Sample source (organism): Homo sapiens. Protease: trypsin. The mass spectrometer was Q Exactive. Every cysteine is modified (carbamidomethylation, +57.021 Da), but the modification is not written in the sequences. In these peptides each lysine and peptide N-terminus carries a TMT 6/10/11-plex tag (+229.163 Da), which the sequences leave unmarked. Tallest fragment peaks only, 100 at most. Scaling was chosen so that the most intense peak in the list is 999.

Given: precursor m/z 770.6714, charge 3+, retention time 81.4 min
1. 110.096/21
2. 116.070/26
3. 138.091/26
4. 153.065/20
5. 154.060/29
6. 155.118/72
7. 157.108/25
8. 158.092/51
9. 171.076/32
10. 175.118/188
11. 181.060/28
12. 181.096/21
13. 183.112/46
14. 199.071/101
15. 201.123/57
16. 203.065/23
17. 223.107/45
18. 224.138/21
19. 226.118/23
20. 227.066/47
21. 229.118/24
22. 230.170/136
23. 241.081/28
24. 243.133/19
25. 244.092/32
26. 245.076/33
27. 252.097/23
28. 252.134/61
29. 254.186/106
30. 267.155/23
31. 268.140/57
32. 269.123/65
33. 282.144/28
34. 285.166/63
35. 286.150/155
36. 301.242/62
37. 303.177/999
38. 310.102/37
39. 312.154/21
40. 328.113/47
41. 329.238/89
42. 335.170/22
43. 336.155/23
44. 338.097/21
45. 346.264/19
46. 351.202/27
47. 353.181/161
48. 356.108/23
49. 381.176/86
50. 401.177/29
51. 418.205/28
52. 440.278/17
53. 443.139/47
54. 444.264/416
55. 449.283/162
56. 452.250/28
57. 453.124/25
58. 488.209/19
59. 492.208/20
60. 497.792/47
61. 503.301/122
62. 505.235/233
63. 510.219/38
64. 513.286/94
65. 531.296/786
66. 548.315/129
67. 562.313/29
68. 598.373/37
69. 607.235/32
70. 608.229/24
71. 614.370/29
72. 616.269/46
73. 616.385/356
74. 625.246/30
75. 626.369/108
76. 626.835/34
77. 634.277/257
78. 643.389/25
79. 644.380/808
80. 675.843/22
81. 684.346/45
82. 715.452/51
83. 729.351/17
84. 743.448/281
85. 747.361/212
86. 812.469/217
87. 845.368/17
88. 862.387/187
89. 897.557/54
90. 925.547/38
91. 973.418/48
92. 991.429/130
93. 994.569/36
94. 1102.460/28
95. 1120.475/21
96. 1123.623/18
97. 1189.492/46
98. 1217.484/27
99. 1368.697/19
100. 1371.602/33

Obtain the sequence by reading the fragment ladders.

Taking the precursor at m/z 770.6714 with its charge of 3+, we get a neutral mass of 2308.992 Da.

y ions in order from the C-terminus, measured from water plus a proton (19.018):
y1 175.118: +156.100 = R
y2 303.177: +128.059 = Q
y3 418.205: +115.028 = D
y4 505.235: +87.030 = S
y5 634.277: +129.042 = E
y6 747.361: +113.084 = L/I
y7 862.387: +115.026 = D
y8 991.429: +129.042 = E
y9 1120.475: +129.046 = E
Delta (MH+ - last y): 1189.52 = residues left unassigned

b ladder (N-terminus first), start = proton (1.007):
b1 329.238: +328.231 = V with the terminal +229.16
b2 444.264: +115.026 = D
b3 531.296: +87.032 = S
b4 644.380: +113.084 = L/I
b5 743.448: +99.068 = V

Given the precursor mass, the b ion at 743.448 and the y ion at 1120.475 break bonds that are 447.08 apart: residues left unassigned

These singly charged ions give only part of the sequence: VDSLV[gap 447.08]EEDLESDQR. Any L could be I.

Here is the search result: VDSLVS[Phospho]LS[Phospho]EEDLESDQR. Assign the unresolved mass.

S[Phospho]LS[Phospho] weighs 447.081, for the gap of 447.08.
The peptide's calculated mass is 2308.992 Da.

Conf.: 0.99
Fragment assignments: [(157.108, "y1-H2O"), (158.092, "y1-NH3"), (175.118, "y1"), (183.112, "int(SL-H2O)"), (201.123, "int(SL)"), (203.065, "int(DS)"), (227.066, "int(ED-H2O)"), (229.118, "int(DL)"), (230.170, "whole tag"), (243.133, "int(LE)"), (244.092, "int(DQ)"), (245.076, "int(ED)"), (285.166, "y2-H2O"), (286.150, "y2-NH3"), (301.242, "a1"), (303.177, "y2"), (329.238, "b1"), (401.177, "y3-NH3"), (418.205, "y3"), (444.264, "b2"), (488.209, "y4-NH3"), (503.301, "a3"), (505.235, "y4"), (513.286, "b3-H2O"), (531.296, "b3"), (616.269, "y5-H2O"), (616.385, "a4"), (626.369, "b4-H2O"), (634.277, "y5"), (644.380, "b4"), (715.452, "a5"), (729.351, "y6-H2O"), (743.448, "b5"), (747.361, "y6"), (812.469, "b6-H3PO4"), (845.368, "y7-NH3"), (862.387, "y7"), (925.547, "b7-H3PO4"), (973.418, "y8-H2O"), (991.429, "y8"), (1102.460, "y9-H2O"), (1120.475, "y9"), (1189.492, "y10-H3PO4")]